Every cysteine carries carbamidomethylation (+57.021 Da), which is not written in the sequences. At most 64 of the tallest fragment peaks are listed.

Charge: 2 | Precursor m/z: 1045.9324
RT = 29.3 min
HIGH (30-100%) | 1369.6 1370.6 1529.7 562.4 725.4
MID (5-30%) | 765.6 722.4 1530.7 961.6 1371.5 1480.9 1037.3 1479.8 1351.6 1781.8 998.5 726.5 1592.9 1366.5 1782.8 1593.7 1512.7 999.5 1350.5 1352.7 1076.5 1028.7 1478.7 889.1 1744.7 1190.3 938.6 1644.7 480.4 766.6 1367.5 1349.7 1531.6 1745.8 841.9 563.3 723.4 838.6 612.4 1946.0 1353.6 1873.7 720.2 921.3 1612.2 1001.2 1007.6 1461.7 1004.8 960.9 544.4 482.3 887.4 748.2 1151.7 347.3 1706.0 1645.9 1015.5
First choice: GLFEDCPCNCIYSQEAK
ID confidence: firm
Molecular formula: C87H131N23O31S3; Monoisotopic mass: 2089.8543 Da; Precursor error: -2.0 ppm; Residues whose order the peaks leave open: G1-L2, P7-N9, Y12-Q14, A16-K17
Interpreted peaks:
ion	m/z
y(3)	347.3
y(5) or b(5)	562.4
b(6)	722.4
b(6) 13C	723.4
y(6)	725.4
y(6) 13C	726.5
y(12) 2+	765.6
y(7)	838.6
y(14) 2+	887.4
y(15) 2+	960.9
y(8)	998.5
precursor-H2O 2+	1037.3
b(9)-NH3	1076.5
y(11)-H2O	1351.6
y(11)-H2O 13C	1352.7
b(11)	1366.5
b(11) 13C	1367.5
y(11)	1369.6
y(11) 13C	1370.6
y(12)-NH3 or b(12)-NH3	1512.7
y(12)	1529.7
y(12) 13C	1530.7
y(13)	1644.7
y(13) 13C	1645.9
b(14)	1744.7
b(14) 13C	1745.8
b(15)	1873.7

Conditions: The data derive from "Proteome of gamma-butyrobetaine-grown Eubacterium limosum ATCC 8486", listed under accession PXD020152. The sample is from Eubacterium limosum. Sample details: strain: ATCC 8486; genome: CP019962.1; material: cells; treatment: gamma-butyrobetaine as growth substrate; dose: 50 mM; medium: defined anaerobic low salt medium. Enzyme used for proteolysis: trypsin. MS/MS acquired on Orbitrap Fusion. Expect fragment mass errors of up to 0.5 m/z.